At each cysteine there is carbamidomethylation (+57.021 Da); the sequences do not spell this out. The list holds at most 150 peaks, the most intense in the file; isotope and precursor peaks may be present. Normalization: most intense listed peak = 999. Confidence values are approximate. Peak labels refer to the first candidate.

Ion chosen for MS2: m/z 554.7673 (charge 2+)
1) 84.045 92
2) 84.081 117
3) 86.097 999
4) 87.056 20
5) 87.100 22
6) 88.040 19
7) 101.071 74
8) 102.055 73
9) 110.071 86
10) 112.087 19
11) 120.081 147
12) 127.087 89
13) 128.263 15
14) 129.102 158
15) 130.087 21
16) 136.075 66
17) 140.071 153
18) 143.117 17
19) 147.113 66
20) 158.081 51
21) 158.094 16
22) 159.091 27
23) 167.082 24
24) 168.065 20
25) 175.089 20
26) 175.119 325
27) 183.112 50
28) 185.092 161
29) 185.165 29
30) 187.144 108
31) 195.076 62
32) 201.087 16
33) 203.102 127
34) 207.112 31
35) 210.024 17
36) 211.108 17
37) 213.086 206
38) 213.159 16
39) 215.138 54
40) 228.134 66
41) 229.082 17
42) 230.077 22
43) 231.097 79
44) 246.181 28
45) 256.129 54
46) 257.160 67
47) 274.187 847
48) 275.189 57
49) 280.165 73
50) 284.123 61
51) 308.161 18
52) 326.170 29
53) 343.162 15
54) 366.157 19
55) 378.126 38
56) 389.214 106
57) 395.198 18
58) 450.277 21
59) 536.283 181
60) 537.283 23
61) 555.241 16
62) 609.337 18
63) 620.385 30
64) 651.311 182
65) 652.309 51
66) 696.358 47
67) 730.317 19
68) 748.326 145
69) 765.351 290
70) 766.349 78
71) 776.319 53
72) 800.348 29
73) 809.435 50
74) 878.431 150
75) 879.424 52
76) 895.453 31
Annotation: y1 175.119, y2 274.187, y3 389.214, y4 536.283, y5 651.311, y6 765.351, y7 878.431, b2 231.097, y1-17 158.094, y2-17 257.160, y6-17 748.326, b2-18 213.086, b3-18 326.170, a1 102.055, a2 203.102, internal TL-28 187.144, internal TL 215.138, internal LN 228.134, internal ND 230.077, internal LND 343.162, internal DFD 378.126, imm(E-18) 84.045, imm(L/I) 86.097, imm(N) 87.056, imm(D) 88.040, imm(R-17) 112.087, imm(F) 120.081, imm(L/I) isotope 87.100, y2 isotope 275.189, y4 isotope 537.283, y5 isotope 652.309, y6 isotope 766.349
First choice: ETLNDFDVR
Conf.: 99%
Modified residues: none; Mass error: +0.4 ppm; Intensity explained: 69%; Backbone bonds with an ion: 7 of 8; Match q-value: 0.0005; Organism: Dreissena polymorpha; Precursor neutral mass: 1107.520 Da; Order taken from the database: E1-T2

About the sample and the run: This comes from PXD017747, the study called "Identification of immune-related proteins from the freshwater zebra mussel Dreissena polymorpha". The sample originates from Dreissena polymorpha. enzyme=trypsin. Source instrument: Q Exactive HF.